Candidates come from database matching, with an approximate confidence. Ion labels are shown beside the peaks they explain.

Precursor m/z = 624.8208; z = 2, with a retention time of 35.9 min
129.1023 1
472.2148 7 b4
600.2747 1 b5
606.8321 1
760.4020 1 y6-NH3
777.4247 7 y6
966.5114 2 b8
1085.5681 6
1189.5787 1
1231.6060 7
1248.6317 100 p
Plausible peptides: {"READQPLRTY": "very likely, 90%"}
PTMs: none; Chemical formula: C53H85N17O18; Calculated monoisotopic mass: 1247.6258 Da; Mass error: +1.0 ppm; Explained intensity: 88%; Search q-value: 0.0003; Protein's organism: Homo sapiens; Precursor neutral mass: 1247.627 Da; Residues the ladder does not order: R1-D4, P6-R8, T9-Y10

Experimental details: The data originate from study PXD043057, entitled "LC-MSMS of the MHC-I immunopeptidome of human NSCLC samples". Derived from Homo sapiens. Sample conditions: material: lung tumor tissue; clinical group: non-small cell lung carcinoma; extract: MHC class I immunoprecipitation (W6/32), eluted peptides. The workflow contained no protease digestion step. Run on orbitrap.